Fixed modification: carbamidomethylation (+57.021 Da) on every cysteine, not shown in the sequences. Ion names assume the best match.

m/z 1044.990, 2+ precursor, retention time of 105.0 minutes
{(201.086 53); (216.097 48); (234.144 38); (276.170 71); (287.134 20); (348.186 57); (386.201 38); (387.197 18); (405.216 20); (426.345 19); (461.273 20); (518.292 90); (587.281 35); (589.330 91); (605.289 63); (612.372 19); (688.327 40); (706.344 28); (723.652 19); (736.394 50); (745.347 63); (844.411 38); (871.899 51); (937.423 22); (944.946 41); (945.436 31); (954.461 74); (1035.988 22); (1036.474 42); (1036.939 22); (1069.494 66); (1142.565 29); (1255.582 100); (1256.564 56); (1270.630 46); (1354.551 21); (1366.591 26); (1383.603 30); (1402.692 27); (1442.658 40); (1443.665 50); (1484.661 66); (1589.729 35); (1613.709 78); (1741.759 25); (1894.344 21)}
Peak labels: 234.144 (y2 +SK), 348.186 (y3 +N), 461.273 (y4 +L), 518.292 (y5 +G), 589.330 (y6 +A), 736.394 (y7 +F), 954.461 (y9 +SM), 1069.494 (y10 +D), 1255.582 (y11 +W), 1484.661 (y13 +TQ), 1613.709 (y14 +E), 944.946 (y16^2 +FK), 201.086 (b2 +AE), 605.289 (b5 +FKE), 706.344 (b6 +T), 1741.759 (b15), 1366.591 (y12-17), 587.281 (b5-18), 688.327 (b6-18), 1035.988 (prec-18^2), 1036.474 (prec-17^2), 276.170 (int(FK))
Interpretation: AEFKETQWDSMFAGLNSK 0.99
Chemical formula: C93H137N23O30S; Calculated monoisotopic mass: 2087.9622 Da; Intensity explained: 60%; Bond coverage: 13 of 17; Organism: Bacillus atrophaeus; Observed mass: 2087.965 Da; Order not fixed by the main ion series: A1-E2, F3-K4, S10-M11, S17-K18

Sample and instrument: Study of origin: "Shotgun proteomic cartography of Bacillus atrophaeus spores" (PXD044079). The sample under study is from Bacillus atrophaeus ATCC 9372. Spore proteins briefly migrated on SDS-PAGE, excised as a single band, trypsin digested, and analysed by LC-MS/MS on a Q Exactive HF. Sample conditions: strain: ATCC 9372; material: spores; extract: SDS-PAGE single band, trypsin digest. Cleaved with trypsin. Source instrument: Q Exactive HF.